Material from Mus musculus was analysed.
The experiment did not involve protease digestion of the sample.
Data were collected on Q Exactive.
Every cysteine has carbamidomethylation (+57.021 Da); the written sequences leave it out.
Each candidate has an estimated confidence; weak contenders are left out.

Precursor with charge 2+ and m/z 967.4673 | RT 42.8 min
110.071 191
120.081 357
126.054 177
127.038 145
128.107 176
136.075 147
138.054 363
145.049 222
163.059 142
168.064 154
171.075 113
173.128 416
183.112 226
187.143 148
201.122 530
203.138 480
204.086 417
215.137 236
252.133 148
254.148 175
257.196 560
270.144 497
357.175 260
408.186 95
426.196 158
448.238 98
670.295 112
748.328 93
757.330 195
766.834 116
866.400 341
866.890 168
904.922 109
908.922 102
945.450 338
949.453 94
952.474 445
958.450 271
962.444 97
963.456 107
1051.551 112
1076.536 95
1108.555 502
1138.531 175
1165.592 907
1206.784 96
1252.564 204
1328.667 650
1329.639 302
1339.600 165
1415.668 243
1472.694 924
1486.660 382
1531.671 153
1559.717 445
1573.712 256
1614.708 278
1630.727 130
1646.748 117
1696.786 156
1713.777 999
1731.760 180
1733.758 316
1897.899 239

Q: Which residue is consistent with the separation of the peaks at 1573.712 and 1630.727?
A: A residue mass of 57.021, that of glycine (G), matches the observed gap of 57.015.

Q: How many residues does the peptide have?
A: Residue count: 21.

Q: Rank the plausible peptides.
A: VTSSSGSYGGVRGGSFSGTLA, 99%

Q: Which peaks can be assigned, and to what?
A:
- imm(F), 120.081
- imm(Y), 136.075
- a2, 173.128
- b2-H2O, 183.112
- int TL-CO, 187.143
- b2, 201.122
- y2, 203.138
- int TL, 215.137
- b3-H2O, 270.144
- b4-H2O, 357.175
- y5, 448.238
- b15²⁺, 670.295
- b19²⁺, 866.400
- y20-H2O²⁺, 908.922
- y10, 952.474
- prec-H2O²⁺, 958.450
- y11, 1051.551
- y12, 1108.555
- b12, 1138.531
- y13, 1165.592
- b14, 1252.564
- y14, 1328.667
- b15, 1339.600
- y15, 1415.668
- y16, 1472.694
- b16, 1486.660
- y17, 1559.717
- b17, 1573.712
- b18, 1630.727
- y18, 1646.748
- b19-H2O, 1713.777
- b19, 1731.760
- y19, 1733.758

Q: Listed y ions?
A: y2, y5, y10, y11, y12, y13, y14, y15, y16, y17, y18 and y19.

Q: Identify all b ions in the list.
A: b2, b12, b14, b15, b16, b17, b18 and b19.

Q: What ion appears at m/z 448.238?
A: Ion: y5. m/z: 448.238. Corresponds to the last 5 residues (SGTLA), charge 1+.

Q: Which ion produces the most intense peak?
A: m/z 1713.777, ion b19-H2O, the first 19 residues (VTSSSGSYGGVRGGSFSGT), charge 1+ after loss of water.